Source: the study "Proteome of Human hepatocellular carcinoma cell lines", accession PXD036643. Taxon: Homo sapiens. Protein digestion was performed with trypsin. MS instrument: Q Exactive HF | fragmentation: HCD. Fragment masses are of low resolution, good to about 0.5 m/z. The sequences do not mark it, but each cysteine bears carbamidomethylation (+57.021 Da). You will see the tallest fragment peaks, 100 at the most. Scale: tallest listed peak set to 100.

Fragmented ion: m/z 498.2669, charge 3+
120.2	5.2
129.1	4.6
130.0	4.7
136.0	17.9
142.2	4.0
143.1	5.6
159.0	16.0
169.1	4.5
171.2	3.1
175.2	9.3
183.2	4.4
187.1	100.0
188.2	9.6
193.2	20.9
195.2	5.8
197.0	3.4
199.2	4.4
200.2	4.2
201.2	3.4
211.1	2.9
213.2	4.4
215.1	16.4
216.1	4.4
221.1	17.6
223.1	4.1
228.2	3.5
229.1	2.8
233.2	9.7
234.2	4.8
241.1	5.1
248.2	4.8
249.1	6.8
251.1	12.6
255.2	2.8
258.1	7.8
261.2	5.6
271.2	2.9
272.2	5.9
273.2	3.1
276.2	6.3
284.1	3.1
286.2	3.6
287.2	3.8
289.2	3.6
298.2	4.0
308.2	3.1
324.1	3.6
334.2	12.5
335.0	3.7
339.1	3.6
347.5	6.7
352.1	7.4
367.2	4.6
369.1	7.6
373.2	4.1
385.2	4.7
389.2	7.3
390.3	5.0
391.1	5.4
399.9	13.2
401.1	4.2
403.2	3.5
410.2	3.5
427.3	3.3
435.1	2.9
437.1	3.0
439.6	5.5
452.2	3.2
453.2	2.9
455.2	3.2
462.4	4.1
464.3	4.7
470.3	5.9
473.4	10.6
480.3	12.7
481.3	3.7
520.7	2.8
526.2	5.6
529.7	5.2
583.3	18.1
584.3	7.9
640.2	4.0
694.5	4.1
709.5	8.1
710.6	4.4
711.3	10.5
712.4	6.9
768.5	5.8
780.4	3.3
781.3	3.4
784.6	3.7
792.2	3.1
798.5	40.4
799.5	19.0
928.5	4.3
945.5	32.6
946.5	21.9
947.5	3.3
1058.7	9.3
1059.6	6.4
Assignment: TLGYLFSQGHLTR - 99%
Modified residues: none; Calculated monoisotopic mass: 1491.7834 Da; Error: -3.0 ppm; Intensity explained: 47%; Bonds covered: 11 of 12; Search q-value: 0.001; Species: Homo sapiens
Fragment assignments: 175.2 [y(1)], 276.2 [y(2)], 389.2 [y(3)], 526.2 [y(4)], 583.3 [y(5)], 711.3 [y(6)], 798.5 [y(7)], 399.9 [y(7)²⁺], 945.5 [y(8)], 473.4 [y(8)²⁺], 1058.7 [y(9)], 529.7 [y(9)²⁺], 215.1 [b(2)], 272.2 [b(3)], 435.1 [b(4)], 187.1 [a(2)], 136.0 [imm Y], 584.3 [y(5) isotope], 799.5 [y(7) isotope], 946.5 [y(8) isotope], 1059.6 [y(9) isotope]